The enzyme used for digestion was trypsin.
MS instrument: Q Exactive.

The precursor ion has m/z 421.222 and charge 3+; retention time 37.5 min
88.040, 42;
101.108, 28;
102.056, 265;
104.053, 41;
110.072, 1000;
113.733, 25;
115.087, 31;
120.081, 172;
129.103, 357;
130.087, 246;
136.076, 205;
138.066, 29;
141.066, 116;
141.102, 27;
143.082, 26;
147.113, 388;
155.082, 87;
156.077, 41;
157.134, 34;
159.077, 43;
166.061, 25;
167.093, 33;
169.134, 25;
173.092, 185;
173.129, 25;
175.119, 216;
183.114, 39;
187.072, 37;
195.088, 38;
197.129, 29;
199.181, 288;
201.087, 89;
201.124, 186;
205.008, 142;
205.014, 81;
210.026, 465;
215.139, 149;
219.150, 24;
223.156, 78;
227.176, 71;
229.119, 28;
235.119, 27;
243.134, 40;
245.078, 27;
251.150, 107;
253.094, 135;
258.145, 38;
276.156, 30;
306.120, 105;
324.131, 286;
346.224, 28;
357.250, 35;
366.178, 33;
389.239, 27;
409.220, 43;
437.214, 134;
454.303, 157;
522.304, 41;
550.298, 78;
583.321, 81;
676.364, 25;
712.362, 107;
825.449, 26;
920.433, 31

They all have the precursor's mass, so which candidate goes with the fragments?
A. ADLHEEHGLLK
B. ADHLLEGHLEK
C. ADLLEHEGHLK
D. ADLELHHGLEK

Final answer: B, ADHLLEGHLEK. Matches among the b and y ions: 4 for A, 10 for B, 3 for C and 6 for D.

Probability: 0.99
Ion assignments: imm. H = 110.072, y1+ = 147.113, y1-H2O+ = 129.103, b3+ = 324.131, imm. E = 102.056, y1-NH3+ = 130.087, b4+ = 437.214, y6+ = 712.362, b3-H2O+ = 306.120, y5+ = 583.321, b5+ = 550.298, a2+ = 159.077, a4+ = 409.220, imm. D = 88.040, a5+ = 522.304, y2-H2O+ = 258.145, b2+ = 187.072, internal DHL = 366.178, y2+ = 276.156, imm. K = 101.108, y3+ = 389.239, y7+ = 825.449